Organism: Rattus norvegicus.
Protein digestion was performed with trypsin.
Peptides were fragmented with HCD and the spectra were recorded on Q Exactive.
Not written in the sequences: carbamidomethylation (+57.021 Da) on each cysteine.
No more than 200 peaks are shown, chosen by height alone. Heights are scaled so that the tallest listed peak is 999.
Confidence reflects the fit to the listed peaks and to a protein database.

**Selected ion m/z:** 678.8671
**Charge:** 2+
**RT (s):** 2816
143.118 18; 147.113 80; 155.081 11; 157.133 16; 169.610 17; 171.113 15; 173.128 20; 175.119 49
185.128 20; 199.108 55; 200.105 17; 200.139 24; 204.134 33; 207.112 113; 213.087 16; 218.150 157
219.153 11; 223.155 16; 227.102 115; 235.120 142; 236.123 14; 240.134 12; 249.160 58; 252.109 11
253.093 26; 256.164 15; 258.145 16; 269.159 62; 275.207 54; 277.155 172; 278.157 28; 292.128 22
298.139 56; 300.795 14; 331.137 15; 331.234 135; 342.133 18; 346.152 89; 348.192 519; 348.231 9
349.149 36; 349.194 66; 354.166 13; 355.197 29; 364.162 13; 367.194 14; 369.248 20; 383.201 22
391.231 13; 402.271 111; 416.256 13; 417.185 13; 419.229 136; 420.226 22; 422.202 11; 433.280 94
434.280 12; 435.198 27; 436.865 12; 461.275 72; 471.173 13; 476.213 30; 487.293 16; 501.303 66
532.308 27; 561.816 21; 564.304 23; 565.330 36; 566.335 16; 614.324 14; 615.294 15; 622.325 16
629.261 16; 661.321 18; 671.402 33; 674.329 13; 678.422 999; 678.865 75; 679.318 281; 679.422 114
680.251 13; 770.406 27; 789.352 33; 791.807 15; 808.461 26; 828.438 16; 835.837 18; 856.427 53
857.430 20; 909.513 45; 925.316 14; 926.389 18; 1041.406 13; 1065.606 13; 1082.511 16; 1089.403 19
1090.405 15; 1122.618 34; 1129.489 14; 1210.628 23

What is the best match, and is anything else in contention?
* SFGGVTHGLPEKK (confident, 99%)

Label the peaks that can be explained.
y1 = 147.11 | y2 = 275.21 | y4 = 501.30 | y6 = 671.40 | y7 = 808.46 | y8 = 909.51 | y10 = 1065.61 | y11 = 1122.62 | y11++ = 561.82 | b3 = 292.13 | b4 = 349.15 | b9 = 856.43 | b11 = 1082.51 | b12 = 1210.63 | b4-H2O = 331.14 | a2 = 207.11 | a9 = 828.44 | prec++ = 678.87 | b9 M+1 = 857.43
Probable co-eluting peptide: HPEAPDEESDHDYQNHI (3+), giving b2 = 235.12 | y2 = 269.16 | b3 = 364.16 | y3 = 383.20 | b4 = 435.20 | y6 = 789.35